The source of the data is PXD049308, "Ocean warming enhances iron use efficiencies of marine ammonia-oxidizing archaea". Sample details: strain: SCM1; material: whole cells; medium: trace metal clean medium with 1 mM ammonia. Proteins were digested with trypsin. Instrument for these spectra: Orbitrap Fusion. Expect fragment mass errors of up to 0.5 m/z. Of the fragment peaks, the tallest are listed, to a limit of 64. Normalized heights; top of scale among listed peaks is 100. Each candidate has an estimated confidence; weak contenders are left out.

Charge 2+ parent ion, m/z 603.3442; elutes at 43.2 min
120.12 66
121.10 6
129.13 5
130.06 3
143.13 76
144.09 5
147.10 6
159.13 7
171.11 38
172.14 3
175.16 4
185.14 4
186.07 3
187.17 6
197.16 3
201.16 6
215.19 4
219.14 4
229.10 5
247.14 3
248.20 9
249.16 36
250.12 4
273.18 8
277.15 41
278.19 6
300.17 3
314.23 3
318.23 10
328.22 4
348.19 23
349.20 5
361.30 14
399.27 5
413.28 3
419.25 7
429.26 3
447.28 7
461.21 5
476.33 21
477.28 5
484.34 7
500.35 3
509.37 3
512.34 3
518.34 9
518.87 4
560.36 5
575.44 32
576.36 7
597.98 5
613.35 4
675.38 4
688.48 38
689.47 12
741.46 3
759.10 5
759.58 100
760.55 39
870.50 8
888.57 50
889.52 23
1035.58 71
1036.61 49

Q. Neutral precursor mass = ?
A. 1204.674 Da, where the mass equals 2 times (m/z − 1.00728).

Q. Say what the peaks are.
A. imm F (120.12), y(1)-H2O (129.13), a(2) (143.13), y(1) (147.10), b(2) (171.11), y(2) (248.20), b(3)-H2O (300.17), b(3) (318.23), y(3) (361.30), a(4) (419.25), b(4)-H2O (429.26), b(4) (447.28), y(4) (476.33), y(4) M+1 (477.28), b(5)-H2O (500.35), b(5) (518.34), y(5) (575.44), y(5) M+1 (576.36), b(6)-H2O (613.35), y(6) (688.48), y(6) M+1 (689.47), y(7)-H2O (741.46), y(7) (759.58), y(7) M+1 (760.55), y(8)-H2O (870.50), y(8) (888.57), y(8) M+1 (889.52), y(9) (1035.58), y(9) M+1 (1036.61)

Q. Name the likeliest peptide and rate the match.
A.
* AVFEALVDLTK (prob. 99%)

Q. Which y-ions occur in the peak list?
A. y1, y2, y3, y4, y5, y6, y7, y8 and y9.